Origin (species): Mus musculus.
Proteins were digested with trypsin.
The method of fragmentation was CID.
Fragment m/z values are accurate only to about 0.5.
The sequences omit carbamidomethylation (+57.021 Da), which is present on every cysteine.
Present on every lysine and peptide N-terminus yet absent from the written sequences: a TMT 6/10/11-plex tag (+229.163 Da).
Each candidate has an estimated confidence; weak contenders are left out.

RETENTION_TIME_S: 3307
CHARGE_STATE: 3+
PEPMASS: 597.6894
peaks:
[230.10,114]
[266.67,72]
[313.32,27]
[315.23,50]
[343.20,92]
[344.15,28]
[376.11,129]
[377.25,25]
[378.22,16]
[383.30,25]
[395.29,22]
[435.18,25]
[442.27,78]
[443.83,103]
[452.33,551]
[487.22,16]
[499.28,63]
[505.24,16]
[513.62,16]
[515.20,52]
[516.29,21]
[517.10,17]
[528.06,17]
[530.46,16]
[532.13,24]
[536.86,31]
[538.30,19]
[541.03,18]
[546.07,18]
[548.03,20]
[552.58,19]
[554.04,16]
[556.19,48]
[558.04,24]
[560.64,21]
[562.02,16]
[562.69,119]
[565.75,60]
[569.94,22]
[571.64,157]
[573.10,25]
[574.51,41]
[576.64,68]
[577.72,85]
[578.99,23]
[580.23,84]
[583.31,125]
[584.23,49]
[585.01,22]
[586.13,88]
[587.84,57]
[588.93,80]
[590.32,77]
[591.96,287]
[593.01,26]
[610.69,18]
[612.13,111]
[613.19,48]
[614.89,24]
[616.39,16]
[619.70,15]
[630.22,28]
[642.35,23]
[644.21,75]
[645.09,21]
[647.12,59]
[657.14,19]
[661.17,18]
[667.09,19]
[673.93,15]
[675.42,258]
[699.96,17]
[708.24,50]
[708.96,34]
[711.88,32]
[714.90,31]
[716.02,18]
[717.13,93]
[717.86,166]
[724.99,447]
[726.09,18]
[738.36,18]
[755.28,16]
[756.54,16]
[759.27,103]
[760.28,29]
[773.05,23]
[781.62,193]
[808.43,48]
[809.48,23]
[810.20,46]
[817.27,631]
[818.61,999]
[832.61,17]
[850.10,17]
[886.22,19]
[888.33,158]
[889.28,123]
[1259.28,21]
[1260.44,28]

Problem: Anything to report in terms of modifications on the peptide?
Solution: None to report.

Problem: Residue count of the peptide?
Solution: Peptide length = 11 residues.

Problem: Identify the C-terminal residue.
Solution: Residue: lysine (K).

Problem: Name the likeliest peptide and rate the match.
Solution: LVGIFENQERK
Reliability: almost certain
Not ruled out: none

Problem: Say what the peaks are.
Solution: 376.11 = y1; 532.13 = y2; 452.33 = y5++; 590.32 = y7++; 675.42 = y9++; 724.99 = y10++; 343.20 = b1; 442.27 = b2; 499.28 = b3; 612.13 = b4; 759.27 = b5; 888.33 = b6; 565.75 = b8++; 630.22 = b9++; 708.24 = b10++; 515.20 = y2-NH3; 644.21 = y3-NH3; 591.96 = prec-H2O+++; 377.25 = y1 isotope; 516.29 = y2-NH3 isotope; 613.19 = b4 isotope; 645.09 = y3-NH3 isotope; 760.28 = b5 isotope

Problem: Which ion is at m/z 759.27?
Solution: m/z 759.27 is labelled b5, which refers to the first 5 residues (LVGIF), charge 1+.